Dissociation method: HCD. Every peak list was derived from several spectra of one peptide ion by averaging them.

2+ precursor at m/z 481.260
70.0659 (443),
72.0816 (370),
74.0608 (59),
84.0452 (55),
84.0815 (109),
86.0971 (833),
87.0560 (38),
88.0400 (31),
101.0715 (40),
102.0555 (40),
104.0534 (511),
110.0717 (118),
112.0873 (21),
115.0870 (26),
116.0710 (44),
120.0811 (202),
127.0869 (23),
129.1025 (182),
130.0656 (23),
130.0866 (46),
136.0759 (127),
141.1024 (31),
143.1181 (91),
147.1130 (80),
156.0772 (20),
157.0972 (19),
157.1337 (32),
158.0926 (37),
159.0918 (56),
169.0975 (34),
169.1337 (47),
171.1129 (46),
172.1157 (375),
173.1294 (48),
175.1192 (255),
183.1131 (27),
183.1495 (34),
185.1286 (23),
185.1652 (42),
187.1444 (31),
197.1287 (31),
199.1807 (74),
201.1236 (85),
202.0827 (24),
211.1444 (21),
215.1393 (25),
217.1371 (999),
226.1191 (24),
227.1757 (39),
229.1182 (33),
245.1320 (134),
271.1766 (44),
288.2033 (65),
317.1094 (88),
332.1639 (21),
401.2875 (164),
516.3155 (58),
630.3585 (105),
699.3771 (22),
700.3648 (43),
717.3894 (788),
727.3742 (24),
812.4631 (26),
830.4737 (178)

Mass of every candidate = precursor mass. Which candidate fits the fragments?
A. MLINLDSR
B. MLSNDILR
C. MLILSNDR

B
Tally of matched b and y ions: 5 for A, 9 for B and 4 for C.

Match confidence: 99%
Labelled peaks:
| m/z | ion |
|---|---|
| 175.1192 | y1 |
| 288.2033 | y2 |
| 401.2875 | y3 |
| 516.3155 | y4 |
| 630.3585 | y5 |
| 717.3894 | y6 |
| 830.4737 | y7 |
| 245.1320 | b2 |
| 332.1639 | b3 |
| 158.0926 | y1-NH3 |
| 271.1766 | y2-NH3 |
| 699.3771 | y6-H2O |
| 700.3648 | y6-NH3 |
| 812.4631 | y7-H2O |
| 217.1371 | a2 |
| 173.1294 | internal LS-CO |
| 183.1131 | internal LS-H2O |
| 199.1807 | internal IL-CO |
| 201.1236 | internal LS |
| 202.0827 | internal SN |
| 227.1757 | internal IL |
| 229.1182 | internal DI |
| 317.1094 | internal SND |
| 86.0971 | imm L/I |
| 87.0560 | imm N |
| 88.0400 | imm D |
| 104.0534 | imm M |
| 112.0873 | imm R-NH3 |